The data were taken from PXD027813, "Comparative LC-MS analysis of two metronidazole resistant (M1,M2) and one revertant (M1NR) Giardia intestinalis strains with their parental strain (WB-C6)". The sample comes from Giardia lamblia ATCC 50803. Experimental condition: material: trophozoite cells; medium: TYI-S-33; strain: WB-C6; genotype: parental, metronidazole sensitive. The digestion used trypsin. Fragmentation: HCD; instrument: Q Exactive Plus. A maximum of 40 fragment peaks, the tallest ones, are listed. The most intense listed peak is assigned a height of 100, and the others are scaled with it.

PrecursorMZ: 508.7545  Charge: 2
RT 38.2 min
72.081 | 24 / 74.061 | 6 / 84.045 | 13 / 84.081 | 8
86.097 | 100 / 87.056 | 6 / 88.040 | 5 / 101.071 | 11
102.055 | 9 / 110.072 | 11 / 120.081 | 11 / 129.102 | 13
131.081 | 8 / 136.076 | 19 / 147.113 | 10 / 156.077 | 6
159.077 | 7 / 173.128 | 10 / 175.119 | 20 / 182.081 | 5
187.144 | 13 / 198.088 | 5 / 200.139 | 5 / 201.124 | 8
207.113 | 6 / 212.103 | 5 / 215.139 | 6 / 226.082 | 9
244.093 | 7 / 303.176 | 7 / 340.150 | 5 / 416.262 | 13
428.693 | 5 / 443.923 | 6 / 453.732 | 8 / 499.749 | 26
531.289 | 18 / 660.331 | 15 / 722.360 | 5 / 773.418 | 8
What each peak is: immonium E-H2O 84.045 | immonium L/I 86.097 | immonium D 88.040 | a1 101.071 | immonium E 102.055 | y1 175.119 | b2-H2O 226.082 | b2 244.093 | y2 303.176 | b3-NH3 340.150 | y3 416.262 | precursor-H2O++ 499.749 | y4 531.289 | y5 660.331 | y6 773.418
Leading candidate: QDLEDLQR
Posterior probability: 99%
Runners-up: none
Chemical formula: C41H69N13O17; Intensity explained: 55%; Bond coverage: 6 of 7; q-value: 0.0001; Protein: Uncharacterized protein (GL50803_0016113, A0A644F8R1); Position in protein: 93-100; Organism: Giardia intestinalis; Neutral mass: 1015.494 Da